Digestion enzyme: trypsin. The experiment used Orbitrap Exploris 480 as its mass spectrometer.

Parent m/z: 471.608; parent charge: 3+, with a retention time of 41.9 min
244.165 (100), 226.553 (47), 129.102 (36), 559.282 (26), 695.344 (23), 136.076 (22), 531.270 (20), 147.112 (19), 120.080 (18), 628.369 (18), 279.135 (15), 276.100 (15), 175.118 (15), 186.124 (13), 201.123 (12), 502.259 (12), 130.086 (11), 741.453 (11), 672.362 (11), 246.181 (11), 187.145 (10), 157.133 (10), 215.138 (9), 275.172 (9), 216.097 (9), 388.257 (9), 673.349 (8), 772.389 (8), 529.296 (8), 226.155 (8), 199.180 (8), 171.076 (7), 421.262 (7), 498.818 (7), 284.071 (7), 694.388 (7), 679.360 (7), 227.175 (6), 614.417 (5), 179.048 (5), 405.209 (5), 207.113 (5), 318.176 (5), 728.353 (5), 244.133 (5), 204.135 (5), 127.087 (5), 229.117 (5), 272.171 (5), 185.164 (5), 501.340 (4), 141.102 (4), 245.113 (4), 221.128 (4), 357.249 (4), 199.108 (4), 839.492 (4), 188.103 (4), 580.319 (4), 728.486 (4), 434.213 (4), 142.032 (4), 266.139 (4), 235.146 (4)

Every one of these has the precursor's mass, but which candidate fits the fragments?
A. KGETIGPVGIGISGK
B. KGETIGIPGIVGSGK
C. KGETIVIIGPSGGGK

Option: C; peptide: KGETIVIIGPSGGGK.

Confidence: 0.99
Fragment ions:
129.102,y1-H2O+
130.086,y1-NH3+
147.112,y1+
186.124,b2+
204.135,y2+
318.176,y4+
405.209,y5+
502.259,y6+
529.296,b5+
559.282,y7+
628.369,b6+
672.362,y8+
741.453,b7+